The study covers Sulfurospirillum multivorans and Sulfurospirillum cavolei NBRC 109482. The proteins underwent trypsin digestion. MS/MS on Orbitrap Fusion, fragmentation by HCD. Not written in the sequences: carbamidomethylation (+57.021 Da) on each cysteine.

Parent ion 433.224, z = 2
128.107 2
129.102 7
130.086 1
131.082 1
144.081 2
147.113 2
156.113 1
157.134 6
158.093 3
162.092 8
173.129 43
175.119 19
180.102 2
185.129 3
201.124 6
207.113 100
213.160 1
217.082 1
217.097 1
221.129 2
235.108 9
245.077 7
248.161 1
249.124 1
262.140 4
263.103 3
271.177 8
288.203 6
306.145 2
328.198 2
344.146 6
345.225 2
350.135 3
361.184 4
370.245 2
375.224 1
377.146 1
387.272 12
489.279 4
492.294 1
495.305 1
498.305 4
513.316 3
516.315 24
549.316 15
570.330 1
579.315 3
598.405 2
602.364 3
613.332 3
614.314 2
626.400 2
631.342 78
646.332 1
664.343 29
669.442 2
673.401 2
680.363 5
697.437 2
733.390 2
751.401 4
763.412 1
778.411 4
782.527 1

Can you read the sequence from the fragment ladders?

With m/z 433.224 and charge 2+, the precursor has a neutral mass of 864.433 Da.

In the y series, reading runs from the C-terminus and begins at water plus a proton (19.018):
y1 175.119: +156.101 = R
y2 288.203: +113.084 = L/I
y3 387.272: +99.069 = V
y4 516.315: +129.043 = E
y5 631.342: +115.027 = D
y6 778.411: +147.069 = F
What remains between the final y ion and the whole peptide (MH+)? 87.03 = S

With a proton (1.007) as the starting point, the b ladder from the N-terminus reads:
b2 235.108: +234.101 = a gap that could be A + Y, or F + S, or H + P
b3 350.135: +115.027 = D

Record: peptide SFDEVLR, matched; mass 864.434 Da, calculated. Telling L from I takes more than these masses.

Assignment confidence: confident
Matched peaks:
| m/z | ion |
|---|---|
| 175.119 | y1 |
| 288.203 | y2 |
| 387.272 | y3 |
| 516.315 | y4 |
| 631.342 | y5 |
| 778.411 | y6 |
| 235.108 | b2 |
| 350.135 | b3 |
| 158.093 | y1-NH3 |
| 271.177 | y2-NH3 |
| 370.245 | y3-NH3 |
| 498.305 | y4-H2O |
| 613.332 | y5-H2O |
| 614.314 | y5-NH3 |
| 217.097 | b2-H2O |
| 207.113 | a2 |
| 213.160 | internal-VL |
| 217.082 | internal-DE-CO |
| 245.077 | internal-DE |
| 263.103 | internal-FD |
| 344.146 | internal-DEV |